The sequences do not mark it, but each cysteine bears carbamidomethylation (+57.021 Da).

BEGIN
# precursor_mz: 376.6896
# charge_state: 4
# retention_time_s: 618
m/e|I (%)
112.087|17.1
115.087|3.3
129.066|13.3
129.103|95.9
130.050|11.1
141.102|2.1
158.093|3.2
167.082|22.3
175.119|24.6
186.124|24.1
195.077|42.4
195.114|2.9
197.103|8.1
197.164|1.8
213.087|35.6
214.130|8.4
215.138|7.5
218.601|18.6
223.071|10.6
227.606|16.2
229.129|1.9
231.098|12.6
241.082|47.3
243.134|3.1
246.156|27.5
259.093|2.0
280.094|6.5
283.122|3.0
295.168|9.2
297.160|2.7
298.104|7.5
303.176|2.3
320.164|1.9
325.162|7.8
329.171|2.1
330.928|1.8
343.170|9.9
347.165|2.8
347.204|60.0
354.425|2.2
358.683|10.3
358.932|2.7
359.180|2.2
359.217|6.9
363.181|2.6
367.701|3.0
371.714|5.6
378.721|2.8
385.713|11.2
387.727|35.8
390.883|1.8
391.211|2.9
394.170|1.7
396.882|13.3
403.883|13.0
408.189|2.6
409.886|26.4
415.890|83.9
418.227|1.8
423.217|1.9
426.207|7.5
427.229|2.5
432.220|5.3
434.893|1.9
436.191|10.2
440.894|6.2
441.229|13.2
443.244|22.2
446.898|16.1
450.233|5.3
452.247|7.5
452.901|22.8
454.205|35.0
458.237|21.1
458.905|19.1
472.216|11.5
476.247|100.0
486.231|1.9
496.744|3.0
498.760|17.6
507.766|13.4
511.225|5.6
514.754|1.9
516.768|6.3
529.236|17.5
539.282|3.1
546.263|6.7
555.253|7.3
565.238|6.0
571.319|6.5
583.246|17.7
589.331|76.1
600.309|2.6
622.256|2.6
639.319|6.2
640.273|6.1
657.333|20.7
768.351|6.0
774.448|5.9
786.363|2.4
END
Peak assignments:
mz,ion
175.119,y1 +R
246.156,y2 +A
347.204,y3 +T
476.247,y4 +E
589.331,y5 +L
295.168,y5^2
359.217,y6^2 +K
774.448,y7 +G
387.727,y7^2
452.247,y8^2 +E
516.768,y9^2 +E
396.882,y10^3 +R
415.890,y11^3 +G
458.905,y12^3 +E
259.093,b2 +EE
472.216,b4 +GR
514.754,b9^2
158.093,y1-17
229.129,y2-17
458.237,y4-18
571.319,y5-18
378.721,y7-18^2
443.244,y8-18^2
507.766,y9-18^2
241.082,b2-18
298.104,b3-18
454.205,b4-18
227.606,b4-18^2
583.246,b5-18
231.098,a2
186.124,int. GK
214.130,int. GR
215.138,int. LE-28
243.134,int. LE
325.162,int. EGR-18
343.170,int. EGR
112.087,Imm-R-17
Call: EEGREEGKLETAR
Confidence: 0.99
Elemental formula: C60H102N20O25 | Mass error: -2.1 ppm | Explained intensity: 57% | Protein match: Transposase (GPY51_22185, A0A6L9JUQ2) | Position in protein: 27-39 | Organism: Photorhabdus laumondii | Observed mass: 1502.729 Da | Stretches of unproven order: none

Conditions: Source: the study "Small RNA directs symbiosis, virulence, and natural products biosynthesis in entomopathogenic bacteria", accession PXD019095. The sample is from Photorhabdus laumondii. The protein sample was treated with trypsin for digestion. Recorded on Q Exactive.